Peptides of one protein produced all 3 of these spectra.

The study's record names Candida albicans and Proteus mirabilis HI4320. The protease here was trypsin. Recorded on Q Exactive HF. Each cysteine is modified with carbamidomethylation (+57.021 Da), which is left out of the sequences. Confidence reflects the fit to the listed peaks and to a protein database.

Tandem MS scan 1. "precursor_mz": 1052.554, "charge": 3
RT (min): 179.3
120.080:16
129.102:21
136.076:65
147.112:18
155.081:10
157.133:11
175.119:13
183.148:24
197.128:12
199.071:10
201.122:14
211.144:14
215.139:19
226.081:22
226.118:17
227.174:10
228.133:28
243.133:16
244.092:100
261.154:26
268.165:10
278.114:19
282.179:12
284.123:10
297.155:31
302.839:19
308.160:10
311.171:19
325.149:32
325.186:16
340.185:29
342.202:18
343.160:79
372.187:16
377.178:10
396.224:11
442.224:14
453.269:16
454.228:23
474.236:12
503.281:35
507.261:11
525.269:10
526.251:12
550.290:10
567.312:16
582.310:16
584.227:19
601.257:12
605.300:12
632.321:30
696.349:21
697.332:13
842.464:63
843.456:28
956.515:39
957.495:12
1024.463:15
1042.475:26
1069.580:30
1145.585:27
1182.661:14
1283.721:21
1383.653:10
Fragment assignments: y(1) +K (147.112), y(2) +N (261.154), y(4) +LE (503.281), y(5) +E (632.321), y(7) +PI (842.464), y(8) +N (956.515), y(9) +L (1069.580), y(10) +I (1182.661), y(11) +T (1283.721), b(2) +EN (244.092), b(3) +V (343.160), b(4) +V (442.224), b(10) (1042.475), b(13) +ILD (1383.653), y(1)-H2O (129.102), y(3)-H2O (372.187), b(2)-H2O (226.081), b(3)-H2O (325.149), b(5)-H2O (525.269), b(5)-NH3 (526.251), b(10)-H2O (1024.463), int PI-CO (183.148), int LT-H2O (197.128), int VT (201.122), int PI (211.144), int LT (215.139), int IL (227.174), int NL (228.133), int IE (243.133), int YN (278.114), int LNP (325.186), int PIE (340.185), int ILD (342.202), int VYN (377.178), int PIEL (453.269), int NPIE (454.228), int PIELE (582.310), int PIELEN (696.349), immonium Y (136.076)
Suggested sequence: ENVVTDNGNVILDVYNLTILNPIELENK
Certainty: 0.99

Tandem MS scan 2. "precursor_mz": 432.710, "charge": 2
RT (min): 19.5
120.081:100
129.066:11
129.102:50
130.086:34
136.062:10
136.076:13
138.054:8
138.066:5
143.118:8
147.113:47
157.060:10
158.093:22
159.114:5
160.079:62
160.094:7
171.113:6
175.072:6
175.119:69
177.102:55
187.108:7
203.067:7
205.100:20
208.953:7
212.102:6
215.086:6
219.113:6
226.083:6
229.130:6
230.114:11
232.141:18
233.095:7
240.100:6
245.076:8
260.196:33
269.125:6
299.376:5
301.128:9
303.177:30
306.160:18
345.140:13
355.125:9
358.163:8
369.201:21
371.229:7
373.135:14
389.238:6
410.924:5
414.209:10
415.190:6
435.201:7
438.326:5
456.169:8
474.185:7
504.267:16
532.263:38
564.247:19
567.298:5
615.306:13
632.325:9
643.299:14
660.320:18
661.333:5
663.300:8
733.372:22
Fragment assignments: y(1) +K (147.113), y(2) +L (260.196), y(3) +E (389.238), y(4) +D (504.267), y(5) +Q (632.325), y(6) +T (733.372), b(2) +MT (233.095), y(1)-H2O (129.102), y(1)-NH3 (130.086), y(3)-H2O (371.229), b(2)-H2O (215.086), a(2) (205.100), int TQD (345.140), int QDE-H2O (355.125), int DEL (358.163), int QDE (373.135), int TQDE (474.185)
Suggested sequence: MTQDELK
Certainty: 0.99

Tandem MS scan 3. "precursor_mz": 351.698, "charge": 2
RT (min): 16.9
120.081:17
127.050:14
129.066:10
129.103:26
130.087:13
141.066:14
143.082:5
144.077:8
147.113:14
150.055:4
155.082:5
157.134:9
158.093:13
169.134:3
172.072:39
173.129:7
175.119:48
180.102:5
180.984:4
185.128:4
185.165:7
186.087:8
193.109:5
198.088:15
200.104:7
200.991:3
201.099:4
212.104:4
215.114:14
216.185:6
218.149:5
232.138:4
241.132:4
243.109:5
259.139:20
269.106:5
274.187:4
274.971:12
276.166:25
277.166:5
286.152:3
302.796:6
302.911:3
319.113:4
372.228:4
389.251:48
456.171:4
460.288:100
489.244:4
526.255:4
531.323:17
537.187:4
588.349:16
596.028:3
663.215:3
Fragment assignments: y(1) +R (175.119), y(2) +T (276.166), y(3) +L (389.251), y(4) +A (460.288), y(5) +A (531.323), y(6) +G (588.349), b(3) +GGG (172.072), b(4) +A (243.109), y(1)-NH3 (158.093), y(2)-NH3 (259.139), y(3)-NH3 (372.228), a(3) (144.077), a(4) (215.114), int GA (129.066), int AA (143.082), int AL-CO (157.134), int AL (185.128), int GGA (186.087), int GAA (200.104)
Suggested sequence: GGGAALTR
Certainty: 0.99

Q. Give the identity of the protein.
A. Ribose-5-phosphate isomerase A (rpiA, B4F0Q0, Proteus mirabilis).

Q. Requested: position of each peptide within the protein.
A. MTQDELK (1-7), GGGAALTR (95-102), ENVVTDNGNVILDVYNLTILNPIELENK (158-185).

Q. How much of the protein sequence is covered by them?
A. They cover 43 of 218 residues (20%).